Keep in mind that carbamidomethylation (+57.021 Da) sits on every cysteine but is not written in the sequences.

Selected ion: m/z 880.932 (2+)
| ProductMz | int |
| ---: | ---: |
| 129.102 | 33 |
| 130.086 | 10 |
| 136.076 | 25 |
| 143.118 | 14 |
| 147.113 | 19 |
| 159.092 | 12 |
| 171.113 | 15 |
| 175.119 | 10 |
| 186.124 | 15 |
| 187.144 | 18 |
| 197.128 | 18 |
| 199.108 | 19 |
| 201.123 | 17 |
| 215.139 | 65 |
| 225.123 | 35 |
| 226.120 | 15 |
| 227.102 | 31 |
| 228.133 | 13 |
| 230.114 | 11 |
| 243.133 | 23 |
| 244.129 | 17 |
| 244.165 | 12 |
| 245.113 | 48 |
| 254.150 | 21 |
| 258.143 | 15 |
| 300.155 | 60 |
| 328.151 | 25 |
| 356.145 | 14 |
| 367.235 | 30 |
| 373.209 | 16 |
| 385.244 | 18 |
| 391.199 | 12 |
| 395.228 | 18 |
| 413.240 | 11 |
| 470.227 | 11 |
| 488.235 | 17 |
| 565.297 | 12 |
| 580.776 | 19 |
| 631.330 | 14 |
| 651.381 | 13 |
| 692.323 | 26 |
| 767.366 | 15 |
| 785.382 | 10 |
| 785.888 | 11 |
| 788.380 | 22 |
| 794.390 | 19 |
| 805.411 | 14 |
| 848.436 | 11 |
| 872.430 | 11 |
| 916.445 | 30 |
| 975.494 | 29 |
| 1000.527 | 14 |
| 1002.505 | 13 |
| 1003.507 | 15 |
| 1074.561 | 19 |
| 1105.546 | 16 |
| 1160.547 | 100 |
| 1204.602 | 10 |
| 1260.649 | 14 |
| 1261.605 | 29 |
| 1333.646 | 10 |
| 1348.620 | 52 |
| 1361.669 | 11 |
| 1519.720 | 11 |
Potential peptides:
#1 ELGLSTPEELGFDKPE (0.99)
PTMs: none | Calculated mass: 1759.8516 Da | Backbone bonds with an ion: 10 of 15 | Protein match: Cytochrome c oxidase subunit 5A, mitochondrial (PSYICH_LOCUS12015, A0A9P0GJI6) | Organism: Psylliodes chrysocephalus | Measured neutral mass: 1759.849 Da | Peptide ends: one end was not made by the enzyme | Stretches of unproven order: E1-L2, P7-E9, G11-F12, P15-E16
Labelled peaks: y10 = 1160.547 | a2 = 215.139 | b3 = 300.155 | y12 = 1348.620 | y2 = 245.113 | b2-H2O = 225.123 | y2-H2O = 227.102 | y8-H2O = 916.445 | y11 = 1261.605 | y6 = 692.323 | int TPE = 328.151 | b2 = 243.133 | y7-NH3 = 788.380 | int TP = 199.108 | y10++ = 580.776 | a4 = 385.244 | b4-H2O = 395.228 | int DK = 244.129 | int LS = 201.123 | y4 = 488.235 | y3 = 373.209 | int GLS = 258.143 | int LG = 171.113 | y7 = 805.411 | int PEE = 356.145 | int LG-CO = 143.118 | int FDK = 391.199 | b4 = 413.240 | y4-H2O = 470.227 | prec-NH3++ = 872.430

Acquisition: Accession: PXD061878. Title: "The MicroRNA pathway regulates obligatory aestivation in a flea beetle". Sample origin: Psylliodes chrysocephalus. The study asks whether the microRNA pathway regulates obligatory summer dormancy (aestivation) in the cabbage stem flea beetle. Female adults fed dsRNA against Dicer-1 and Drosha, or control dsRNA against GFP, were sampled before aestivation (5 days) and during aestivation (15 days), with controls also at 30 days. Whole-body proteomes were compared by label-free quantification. Experimental condition: material: whole body, adult females (pool of 4). The proteins were cleaved with trypsin. Fragment spectra were generated by HCD and measured on Q Exactive.